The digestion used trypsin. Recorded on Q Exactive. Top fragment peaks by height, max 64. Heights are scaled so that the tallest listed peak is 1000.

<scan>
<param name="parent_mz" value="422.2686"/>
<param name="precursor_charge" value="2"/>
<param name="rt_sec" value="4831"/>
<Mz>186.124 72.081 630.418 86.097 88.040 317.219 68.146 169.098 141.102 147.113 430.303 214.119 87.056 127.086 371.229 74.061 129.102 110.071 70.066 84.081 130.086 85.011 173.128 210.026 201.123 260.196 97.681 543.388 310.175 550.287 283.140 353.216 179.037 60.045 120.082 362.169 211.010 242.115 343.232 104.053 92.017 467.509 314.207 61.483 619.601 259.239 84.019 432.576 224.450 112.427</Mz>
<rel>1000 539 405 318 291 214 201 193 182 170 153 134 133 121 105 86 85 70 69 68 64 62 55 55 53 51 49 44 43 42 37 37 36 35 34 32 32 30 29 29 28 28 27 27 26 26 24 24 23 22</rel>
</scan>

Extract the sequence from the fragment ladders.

Precursor m/z = 422.2686, charge = 2+, neutral mass = 842.523 Da.

The y ions, taken from the C-terminus, build up from water plus a proton (19.018):
y1 147.113: +128.095 = K
y2 260.196: +113.083 = L/I
y3 317.219: +57.023 = G
y4 430.303: +113.084 = L/I
y5 543.388: +113.085 = L/I
y6 630.418: +87.030 = S
Going from the last y ion to the whole peptide (MH+): 213.11 = a gap that may be G + R, or N + V (this step gives no order)

Reading, N- to C-terminus: <213.11>SLLGLK (unresolved stretches are given as masses). I and L are not distinguished.

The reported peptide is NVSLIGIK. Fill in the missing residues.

213.11 Da is NV, whose residues add up to 213.111.
The whole peptide comes to 842.523 Da, against 842.523 measured.

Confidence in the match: 99%
Fragment assignments: 186.12 is a2+, 72.08 is imm. V, 630.42 is y6+, 86.10 is imm. L/I, 317.22 is y3+, 147.11 is y1+, 430.30 is y4+, 214.12 is b2+, 87.06 is a1+, 371.23 is SLIG internal, 129.10 is y1-H2O+, 84.08 is imm. K-NH3, 130.09 is y1-NH3+, 173.13 is SL-CO internal, 201.12 is SL internal, 260.20 is y2+, 543.39 is y5+, 283.14 is b3-H2O+, 60.05 is imm. S, 314.21 is SLI internal